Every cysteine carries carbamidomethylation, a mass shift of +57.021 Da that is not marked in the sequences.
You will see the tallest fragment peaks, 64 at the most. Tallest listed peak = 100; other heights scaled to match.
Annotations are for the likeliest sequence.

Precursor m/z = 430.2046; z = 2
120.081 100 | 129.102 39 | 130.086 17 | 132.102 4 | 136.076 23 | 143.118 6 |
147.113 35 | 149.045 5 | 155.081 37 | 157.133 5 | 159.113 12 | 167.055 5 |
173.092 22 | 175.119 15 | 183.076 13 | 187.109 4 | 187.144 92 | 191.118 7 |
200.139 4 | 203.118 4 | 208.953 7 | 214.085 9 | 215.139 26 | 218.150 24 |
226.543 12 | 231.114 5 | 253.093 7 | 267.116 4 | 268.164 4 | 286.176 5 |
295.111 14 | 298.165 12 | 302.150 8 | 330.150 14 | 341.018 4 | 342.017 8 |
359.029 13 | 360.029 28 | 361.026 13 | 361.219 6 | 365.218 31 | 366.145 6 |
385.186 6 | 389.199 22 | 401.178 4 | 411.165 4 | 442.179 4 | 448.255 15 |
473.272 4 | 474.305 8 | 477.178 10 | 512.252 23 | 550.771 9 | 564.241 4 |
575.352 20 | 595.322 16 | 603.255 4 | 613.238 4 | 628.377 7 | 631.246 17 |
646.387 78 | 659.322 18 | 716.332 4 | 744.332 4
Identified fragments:
- 147.113: y1 +K
- 218.150: y2 +A
- 365.218: y3 +F
- 512.252: y4 +M[+15.9949]
- 659.322: y5 +F
- 129.102: y1-H2O
- 130.086: y1-NH3
- 200.139: y2-H2O
- 448.255: y4-CH4SO
- 595.322: y5-CH4SO
- 183.076: b2-H2O
- 477.178: b4-H2O
- 173.092: a2
- 366.145: int. AFM[+15.9949]
- 442.179: int. FM[+15.9949]F
- 120.081: imm. F
Match: EAFM[+15.9949]FAK, confident
Molecular formula: C40H58N8O11S
Calculated monoisotopic mass: 858.3946 Da
Error: +0.1 ppm
Bond coverage: 5 of 6
From protein: Carbohydrate ABC transporter substrate-binding protein, CUT1 family (Ferpe_0815, H9UBN8)
Position in protein: 299-305
Measured neutral mass: 858.395 Da

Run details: Taxon: Fervidobacterium pennivorans DSM 9078. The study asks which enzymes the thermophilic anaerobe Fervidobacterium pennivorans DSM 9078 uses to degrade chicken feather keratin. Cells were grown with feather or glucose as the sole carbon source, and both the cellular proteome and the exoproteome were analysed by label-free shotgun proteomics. Digested with trypsin. Instrument | Orbitrap Exploris 480.